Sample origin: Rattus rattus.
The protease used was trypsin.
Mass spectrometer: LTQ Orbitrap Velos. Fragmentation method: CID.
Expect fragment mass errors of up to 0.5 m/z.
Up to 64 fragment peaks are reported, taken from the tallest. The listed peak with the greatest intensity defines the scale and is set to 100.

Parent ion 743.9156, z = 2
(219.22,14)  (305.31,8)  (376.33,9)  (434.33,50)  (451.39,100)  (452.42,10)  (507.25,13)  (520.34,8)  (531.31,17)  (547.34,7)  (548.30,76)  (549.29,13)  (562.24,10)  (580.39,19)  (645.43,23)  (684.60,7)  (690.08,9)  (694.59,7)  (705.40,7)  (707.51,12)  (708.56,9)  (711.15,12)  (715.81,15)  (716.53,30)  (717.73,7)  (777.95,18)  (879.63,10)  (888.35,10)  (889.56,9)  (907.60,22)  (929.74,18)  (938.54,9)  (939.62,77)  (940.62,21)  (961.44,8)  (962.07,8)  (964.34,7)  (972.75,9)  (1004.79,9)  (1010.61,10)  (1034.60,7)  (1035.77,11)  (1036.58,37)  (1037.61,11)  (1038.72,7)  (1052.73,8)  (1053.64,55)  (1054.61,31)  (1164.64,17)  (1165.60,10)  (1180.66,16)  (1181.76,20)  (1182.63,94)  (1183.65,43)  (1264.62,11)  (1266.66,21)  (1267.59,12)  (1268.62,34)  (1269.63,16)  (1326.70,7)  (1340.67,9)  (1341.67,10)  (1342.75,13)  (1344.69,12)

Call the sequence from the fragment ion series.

From precursor m/z 743.9156 and charge 2+, the neutral mass comes to 1485.817 Da.

y-ion ladder, read starting at the C-terminus, from H2O plus a proton (19.018):
y1 451.39: +432.37 = K(+304.21)
y2 580.39: +129.00 = E
y? 939.62: +359.23 = an unassigned stretch
y? 1053.64: +114.02 = N
MH+ minus the last y ion: 433.18 = E with the terminal +304.21

b-ion series, N-terminus onward, starting at 1.007 (a proton):
b1 434.33: +433.32 = E with the terminal +304.21
b2 548.30: +113.97 = N
b3 645.43: +97.13 = P
b5 907.60: +262.17 = a gap that could be D + F, or D + M(+15.99), or M + M, or V + Y
b6 1036.58: +128.98 = E
Remaining mass between the last b ion and MH+ - H2O: 432.23 = K(+304.21)

Sequence with mass gaps: [iTRAQ8plex]-ENP[262.17]EK[iTRAQ8plex].

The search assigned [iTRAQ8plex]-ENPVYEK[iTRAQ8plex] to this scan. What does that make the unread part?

The gap of 262.17 is VY, calculated 262.132.
Total: 1485.829 Da calculated, 1485.817 Da from the precursor.

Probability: 0.95
Identified fragments: {"y1": 451.39, "y5": 939.62, "b2": 548.30, "y6": 1053.64, "b1": 434.33, "b6": 1036.58, "y6 13C": 1054.61, "b3": 645.43, "b5": 907.60, "y5 13C": 940.62, "y2": 580.39, "b2-NH3": 531.31, "b2 13C": 549.29, "b6 13C": 1037.61, "y1 13C": 452.42, "a2": 520.34}